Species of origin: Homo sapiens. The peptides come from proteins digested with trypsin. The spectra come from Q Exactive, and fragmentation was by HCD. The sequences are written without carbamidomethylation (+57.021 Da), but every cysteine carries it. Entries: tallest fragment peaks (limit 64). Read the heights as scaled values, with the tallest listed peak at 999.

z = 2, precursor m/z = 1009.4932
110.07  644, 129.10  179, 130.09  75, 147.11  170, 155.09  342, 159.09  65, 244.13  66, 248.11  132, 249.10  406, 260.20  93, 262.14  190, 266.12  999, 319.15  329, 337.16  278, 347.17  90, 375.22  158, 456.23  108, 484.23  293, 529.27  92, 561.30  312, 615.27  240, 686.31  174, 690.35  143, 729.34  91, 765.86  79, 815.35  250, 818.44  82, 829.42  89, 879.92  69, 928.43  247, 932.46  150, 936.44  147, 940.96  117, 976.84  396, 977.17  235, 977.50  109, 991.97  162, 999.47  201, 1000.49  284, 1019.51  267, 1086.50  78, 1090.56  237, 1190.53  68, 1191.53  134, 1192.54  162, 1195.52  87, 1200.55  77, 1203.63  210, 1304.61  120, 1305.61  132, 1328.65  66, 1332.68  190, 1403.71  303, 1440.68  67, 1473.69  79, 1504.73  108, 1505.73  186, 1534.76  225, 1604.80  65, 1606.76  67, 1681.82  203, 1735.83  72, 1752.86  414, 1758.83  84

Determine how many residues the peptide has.
The peptide is 17 residues long.

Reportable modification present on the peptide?
No reportable modification.

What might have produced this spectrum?
HQAFMAELASNKEWLDK
Confidence: 99%

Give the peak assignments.
266.12 -> b2, 110.07 -> H immonium, 1752.86 -> y15, 249.10 -> b2-NH3, 319.15 -> b3-H2O, 561.30 -> y4, 1403.71 -> y12, 484.23 -> b4, 1000.49 -> p-H2O²⁺, 337.16 -> b3, 1019.51 -> y8, 815.35 -> b7, 928.43 -> b8, 615.27 -> b5, 1090.56 -> y9, 1534.76 -> y13, 1203.63 -> y10, 1681.82 -> y14, 999.47 -> b9, 1332.68 -> y11, 262.14 -> y2, 129.10 -> y1-H2O, 686.31 -> b6, 147.11 -> y1, 375.22 -> y3, 936.44 -> b16²⁺, 690.35 -> y5, 248.11 -> b2-H2O, 940.96 -> y16²⁺, 456.23 -> a4, 729.34 -> b13²⁺, 347.17 -> internal QAF, 818.44 -> y6, 1086.50 -> b10, 1200.55 -> b11, 130.09 -> y1-NH3, 1735.83 -> y15-NH3, 1328.65 -> b12, 244.13 -> y2-H2O, 159.09 -> W immonium

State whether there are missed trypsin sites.
1, C-terminal to K12.

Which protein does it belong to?
Spectrin beta chain, non-erythrocytic 1 (SPTBN1, Q01082), residues 1316 to 1332.

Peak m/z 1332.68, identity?
Ion y11 is the peak at m/z 1332.68: the last 11 residues (ELASNKEWLDK), charge 1+.

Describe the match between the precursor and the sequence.
The expected m/z is 1009.4936, making the error -0.4 ppm.